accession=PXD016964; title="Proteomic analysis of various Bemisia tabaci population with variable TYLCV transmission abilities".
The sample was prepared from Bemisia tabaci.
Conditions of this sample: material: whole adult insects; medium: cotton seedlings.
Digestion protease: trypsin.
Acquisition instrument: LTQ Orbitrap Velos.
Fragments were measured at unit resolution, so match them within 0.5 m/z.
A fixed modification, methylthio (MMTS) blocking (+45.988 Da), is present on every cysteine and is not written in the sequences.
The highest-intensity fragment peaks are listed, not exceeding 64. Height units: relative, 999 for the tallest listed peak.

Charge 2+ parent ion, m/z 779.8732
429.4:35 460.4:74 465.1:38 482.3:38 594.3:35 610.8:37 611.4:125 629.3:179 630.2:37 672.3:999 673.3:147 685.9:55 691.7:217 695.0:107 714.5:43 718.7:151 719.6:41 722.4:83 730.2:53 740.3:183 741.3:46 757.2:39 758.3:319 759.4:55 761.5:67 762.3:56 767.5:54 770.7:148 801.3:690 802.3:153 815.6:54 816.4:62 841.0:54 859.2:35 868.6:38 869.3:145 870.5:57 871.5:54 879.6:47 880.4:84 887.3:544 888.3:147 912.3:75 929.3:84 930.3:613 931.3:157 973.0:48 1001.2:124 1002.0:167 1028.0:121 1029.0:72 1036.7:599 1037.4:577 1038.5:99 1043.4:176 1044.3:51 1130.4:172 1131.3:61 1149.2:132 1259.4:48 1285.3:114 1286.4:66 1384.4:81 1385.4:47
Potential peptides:
1) GLEESLEEPDWVR: 99%
PTMs: none
Molecular formula: C68H103N17O25
Calculated monoisotopic mass: 1557.7311 Da
Error: +0.5 ppm
Protein: Reticulocalbin-3 (BEMITA_LOCUS5919, A0A9P0A995)
Precursor neutral mass: 1557.732 Da
Stretches of unproven order: G1-L2, P9-R13
Peaks accounted for: 672.3 (y5), 801.3 (y6), 930.3 (y7), 1043.4 (y8), 1130.4 (y9), 1259.4 (y10), 695.0 (y11²⁺), 629.3 (b6), 758.3 (b7), 887.3 (b8), 912.3 (y7-H2O), 740.3 (b7-H2O), 869.3 (b8-H2O), 770.7 (precursor-H2O²⁺), 673.3 (y5 M+1), 759.4 (b7 M+1), 802.3 (y6 M+1), 870.5 (b8-H2O M+1), 888.3 (b8 M+1), 931.3 (y7 M+1), 1044.3 (y8 M+1), 1131.3 (y9 M+1)